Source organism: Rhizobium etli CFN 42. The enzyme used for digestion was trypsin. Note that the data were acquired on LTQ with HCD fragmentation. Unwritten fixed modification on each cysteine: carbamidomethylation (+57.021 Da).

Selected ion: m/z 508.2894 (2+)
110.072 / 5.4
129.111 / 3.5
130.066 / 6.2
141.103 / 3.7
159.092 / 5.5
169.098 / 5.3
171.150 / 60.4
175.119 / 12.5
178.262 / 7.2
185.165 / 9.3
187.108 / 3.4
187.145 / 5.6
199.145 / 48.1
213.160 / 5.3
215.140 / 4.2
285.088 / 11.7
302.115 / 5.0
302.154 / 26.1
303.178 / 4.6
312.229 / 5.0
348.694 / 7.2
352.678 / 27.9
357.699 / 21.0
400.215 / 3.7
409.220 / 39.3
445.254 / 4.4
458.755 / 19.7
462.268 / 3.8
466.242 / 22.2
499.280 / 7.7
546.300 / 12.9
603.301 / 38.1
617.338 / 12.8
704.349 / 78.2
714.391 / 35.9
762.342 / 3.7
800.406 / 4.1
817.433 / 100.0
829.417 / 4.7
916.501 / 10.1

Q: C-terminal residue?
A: R, that is, arginine.

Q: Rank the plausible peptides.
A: VVITHYQR, probability 99%

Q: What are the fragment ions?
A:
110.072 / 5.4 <Imm-H>
129.111 / 3.5 <n/a>
130.066 / 6.2 <n/a>
141.103 / 3.7 <n/a>
159.092 / 5.5 <n/a>
169.098 / 5.3 <n/a>
171.150 / 60.4 <a2+>
175.119 / 12.5 <y1+>
178.262 / 7.2 <n/a>
185.165 / 9.3 <internal VI-CO>
187.108 / 3.4 <n/a>
187.145 / 5.6 <internal IT-CO>
199.145 / 48.1 <b2+>
213.160 / 5.3 <internal VI>
215.140 / 4.2 <internal IT>
285.088 / 11.7 <n/a>
302.115 / 5.0 <n/a>
302.154 / 26.1 <y4++>
303.178 / 4.6 <y2+>
312.229 / 5.0 <b3+>
348.694 / 7.2 <n/a>
352.678 / 27.9 <y5++>
357.699 / 21.0 <n/a>
400.215 / 3.7 <y6-H2O++>
409.220 / 39.3 <y6++>
445.254 / 4.4 <n/a>
458.755 / 19.7 <y7++>
462.268 / 3.8 <n/a>
466.242 / 22.2 <y3+>
499.280 / 7.7 <p-H2O++>
546.300 / 12.9 <n/a>
603.301 / 38.1 <y4+>
617.338 / 12.8 <n/a>
704.349 / 78.2 <y5+>
714.391 / 35.9 <n/a>
762.342 / 3.7 <n/a>
800.406 / 4.1 <y6-NH3+>
817.433 / 100.0 <y6+>
829.417 / 4.7 <n/a>
916.501 / 10.1 <y7+>

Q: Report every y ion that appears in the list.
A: y1, y2, y3, y4, y5, y6 and y7.

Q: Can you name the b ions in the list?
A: b2 and b3.

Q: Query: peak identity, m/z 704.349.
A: Peak at m/z 704.349, assigned y5+: the last 5 residues (THYQR), charge 1+.

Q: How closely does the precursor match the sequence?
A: Taking 508.2878 as the calculated m/z, the error equals +3.1 ppm.